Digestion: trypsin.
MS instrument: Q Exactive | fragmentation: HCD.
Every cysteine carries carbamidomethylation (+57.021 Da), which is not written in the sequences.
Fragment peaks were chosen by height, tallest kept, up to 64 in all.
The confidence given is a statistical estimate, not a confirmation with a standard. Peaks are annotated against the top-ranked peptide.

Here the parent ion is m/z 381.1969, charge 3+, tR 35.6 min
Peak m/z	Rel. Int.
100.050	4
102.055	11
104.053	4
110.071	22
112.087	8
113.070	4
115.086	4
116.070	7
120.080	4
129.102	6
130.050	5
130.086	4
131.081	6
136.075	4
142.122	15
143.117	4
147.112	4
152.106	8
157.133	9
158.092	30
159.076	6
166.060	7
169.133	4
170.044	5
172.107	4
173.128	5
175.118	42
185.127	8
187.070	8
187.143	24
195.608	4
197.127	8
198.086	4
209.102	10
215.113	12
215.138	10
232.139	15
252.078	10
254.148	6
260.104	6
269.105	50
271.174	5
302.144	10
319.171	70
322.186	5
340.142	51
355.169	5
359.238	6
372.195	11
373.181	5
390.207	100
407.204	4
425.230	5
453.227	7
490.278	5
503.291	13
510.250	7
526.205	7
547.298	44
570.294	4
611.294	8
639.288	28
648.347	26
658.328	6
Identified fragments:
mz,ion
175.118,y1
232.139,y2
319.171,y3
390.207,y4
195.608,y4^2+
503.291,y5
269.105,b2
340.142,b3
453.227,b4
510.250,b5
639.288,b6
158.092,y1-NH3
215.113,y2-NH3
302.144,y3-NH3
372.195,y4-H2O
373.181,y4-NH3
425.230,a4
611.294,a6
131.081,internal AS-CO
157.133,internal AI-CO
159.076,internal AS
185.127,internal AI
187.070,internal GE
209.102,internal HA
322.186,internal HAI
102.055,immonium E
104.053,immonium M
110.071,immonium H
112.087,immonium R-NH3
Proposed sequence: MHAIGEIASGR
Posterior probability: 0.99
Modifications: none
Monoisotopic mass: 1140.5710 Da
Error: -1.8 ppm
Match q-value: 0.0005
Precursor neutral mass: 1140.569 Da
Order not shown by the fragments: M1-H2